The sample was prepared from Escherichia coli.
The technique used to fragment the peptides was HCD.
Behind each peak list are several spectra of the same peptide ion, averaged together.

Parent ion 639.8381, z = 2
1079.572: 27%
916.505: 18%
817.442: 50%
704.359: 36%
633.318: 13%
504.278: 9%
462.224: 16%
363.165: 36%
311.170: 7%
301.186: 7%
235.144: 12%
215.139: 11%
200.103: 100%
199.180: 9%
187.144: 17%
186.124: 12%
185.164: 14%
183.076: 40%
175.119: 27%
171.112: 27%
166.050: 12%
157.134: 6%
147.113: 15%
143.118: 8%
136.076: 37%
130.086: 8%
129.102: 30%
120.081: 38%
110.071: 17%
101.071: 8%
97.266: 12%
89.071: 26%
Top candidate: AQYVLAEQ(deam)VTR, 0.99
PTMs: deamidation on Q8 | Elemental formula: C56H91N15O19 | Monoisotopic mass: 1277.6616 Da | Intensity explained: 57% | Bonds covered: 7 of 10 | Protein match: Tyrosine--tRNA ligase (tyrS, P0AGJ9) | Residues whose order the peaks leave open: A1-Q2, Q8-T10
Peak annotations:
1079.572: 27% y9
916.505: 18% y8
817.442: 50% y7
704.359: 36% y6
633.318: 13% y5
504.278: 9% y4
462.224: 16% ?
363.165: 36% b3
311.170: 7% ?
301.186: 7% ?
235.144: 12% ?
215.139: 11% ?
200.103: 100% b2
199.180: 9% ?
187.144: 17% ?
186.124: 12% ?
185.164: 14% ?
183.076: 40% b2-17
175.119: 27% y1
171.112: 27% ?
166.050: 12% ?
157.134: 6% ?
147.113: 15% ?
143.118: 8% ?
136.076: 37% imm. Y
130.086: 8% ?
129.102: 30% ?
120.081: 38% ?
110.071: 17% ?
101.071: 8% imm. Q
97.266: 12% ?
89.071: 26% ?